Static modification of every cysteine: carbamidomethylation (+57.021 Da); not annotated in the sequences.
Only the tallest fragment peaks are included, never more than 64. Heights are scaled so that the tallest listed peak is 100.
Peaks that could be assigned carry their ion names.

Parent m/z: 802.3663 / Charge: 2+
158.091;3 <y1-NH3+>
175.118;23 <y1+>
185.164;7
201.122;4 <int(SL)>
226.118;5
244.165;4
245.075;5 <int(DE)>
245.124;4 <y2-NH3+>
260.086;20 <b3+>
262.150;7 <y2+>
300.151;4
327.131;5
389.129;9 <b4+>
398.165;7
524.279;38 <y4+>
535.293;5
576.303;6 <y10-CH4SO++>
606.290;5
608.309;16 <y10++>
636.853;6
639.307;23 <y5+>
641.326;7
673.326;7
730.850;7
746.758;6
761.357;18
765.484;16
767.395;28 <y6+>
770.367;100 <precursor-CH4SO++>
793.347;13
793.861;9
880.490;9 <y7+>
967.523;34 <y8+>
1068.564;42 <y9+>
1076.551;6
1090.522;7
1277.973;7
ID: SGDEM[Oxidation]TSLKDYVSR
Confidence: 0.99
Alternatives: none in contention
Modifications: oxidation on M5
Elemental formula: C65H106N18O27S
Cleavages seen: 10 of 13
Observed mass: 1602.718 Da

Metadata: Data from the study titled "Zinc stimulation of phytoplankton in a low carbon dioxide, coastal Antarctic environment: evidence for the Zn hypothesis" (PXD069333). The sample: organism: marine phytoplankton community (marine metagenome); material: seawater particulate biomass on GFF filter; setting: coastal Antarctic surface ocean, shipboard incubation. The protease here was trypsin. These spectra were measured on Orbitrap Fusion.